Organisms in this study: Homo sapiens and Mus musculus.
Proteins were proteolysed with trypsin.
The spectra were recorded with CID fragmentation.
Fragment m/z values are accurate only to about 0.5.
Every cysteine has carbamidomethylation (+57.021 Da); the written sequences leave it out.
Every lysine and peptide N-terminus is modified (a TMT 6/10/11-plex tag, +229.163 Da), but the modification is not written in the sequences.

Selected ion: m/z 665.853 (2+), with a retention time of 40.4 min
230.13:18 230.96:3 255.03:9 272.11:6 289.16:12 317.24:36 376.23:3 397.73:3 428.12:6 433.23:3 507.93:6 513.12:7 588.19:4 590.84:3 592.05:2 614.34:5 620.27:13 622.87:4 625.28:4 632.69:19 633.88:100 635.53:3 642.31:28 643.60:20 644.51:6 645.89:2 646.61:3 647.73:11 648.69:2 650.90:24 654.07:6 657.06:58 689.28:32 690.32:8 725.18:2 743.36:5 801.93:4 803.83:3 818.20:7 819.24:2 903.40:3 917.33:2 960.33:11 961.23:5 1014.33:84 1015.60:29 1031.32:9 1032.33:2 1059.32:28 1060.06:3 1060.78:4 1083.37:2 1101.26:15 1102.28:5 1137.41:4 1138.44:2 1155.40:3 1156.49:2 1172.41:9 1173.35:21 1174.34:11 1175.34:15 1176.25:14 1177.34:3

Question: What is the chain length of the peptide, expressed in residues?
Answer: Number of residues: 10.

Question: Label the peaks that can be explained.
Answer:
| m/z | ion |
|---|---|
| 272.11 | y2 +PR |
| 428.12 | y4 +GV |
| 588.19 | y5 +C |
| 689.28 | y6 +T |
| 818.20 | y7 +E |
| 917.33 | y8 +V |
| 1014.33 | y9 +P |
| 317.24 | b1 +S |
| 513.12 | b3 +PV |
| 642.31 | b4 +E |
| 743.36 | b5 +T |
| 903.40 | b6 +C |
| 960.33 | b7 +G |
| 1059.32 | b8 +V |
| 255.03 | y2-NH3 |
| 725.18 | b5-H2O |
| 289.16 | a1 |
| 614.34 | a4 |
| 657.06 | prec-H2O++ |
| 690.32 | y6 M+1 |
| 819.24 | y7 M+1 |
| 961.23 | b7 M+1 |

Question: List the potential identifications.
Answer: SPVETCGVPR
Match confidence: 0.99
Other possibilities: n/a